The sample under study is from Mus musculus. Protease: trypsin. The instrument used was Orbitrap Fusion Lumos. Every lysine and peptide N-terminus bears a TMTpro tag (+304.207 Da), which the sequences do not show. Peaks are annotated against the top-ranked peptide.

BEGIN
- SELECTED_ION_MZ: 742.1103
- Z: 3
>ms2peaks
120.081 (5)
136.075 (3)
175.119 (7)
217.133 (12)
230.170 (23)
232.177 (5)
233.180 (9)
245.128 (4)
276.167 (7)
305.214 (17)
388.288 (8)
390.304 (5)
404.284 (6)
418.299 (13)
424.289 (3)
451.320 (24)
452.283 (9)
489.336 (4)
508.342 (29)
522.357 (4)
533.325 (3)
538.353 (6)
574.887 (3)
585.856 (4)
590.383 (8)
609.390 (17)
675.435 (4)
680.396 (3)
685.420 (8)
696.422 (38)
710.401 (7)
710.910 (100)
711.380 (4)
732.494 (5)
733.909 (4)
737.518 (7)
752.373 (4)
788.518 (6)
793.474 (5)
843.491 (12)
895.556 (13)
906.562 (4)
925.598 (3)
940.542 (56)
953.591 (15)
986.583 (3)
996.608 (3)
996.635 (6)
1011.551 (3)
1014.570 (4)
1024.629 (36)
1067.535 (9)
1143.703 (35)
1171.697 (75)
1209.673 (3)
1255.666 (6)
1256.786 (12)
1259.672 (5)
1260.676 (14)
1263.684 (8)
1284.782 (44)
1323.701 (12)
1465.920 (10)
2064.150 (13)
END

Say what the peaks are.
120.081 [immonium F] | 217.133 [int. PF-CO] | 245.128 [int. PF] | 305.214 [whole tag] | 451.320 [y1] | 508.342 [y2] | 609.390 [y3] | 696.422 [y4] | 737.518 [b1] | 843.491 [y5] | 925.598 [a3] | 940.542 [y6] | 953.591 [b3] | 996.635 [a4] | 1024.629 [b4] | 1143.703 [a5] | 1171.697 [b5] | 1256.786 [a6] | 1284.782 [b6]

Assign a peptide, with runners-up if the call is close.
KSEAFLPFSTGK
ID confidence: high, 99%

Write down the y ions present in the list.
y1, y2, y3, y4, y5 and y6.

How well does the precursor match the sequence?
Calculation gives m/z 742.1101, hence an error of +0.3 ppm.

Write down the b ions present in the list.
b1, b3, b4, b5 and b6.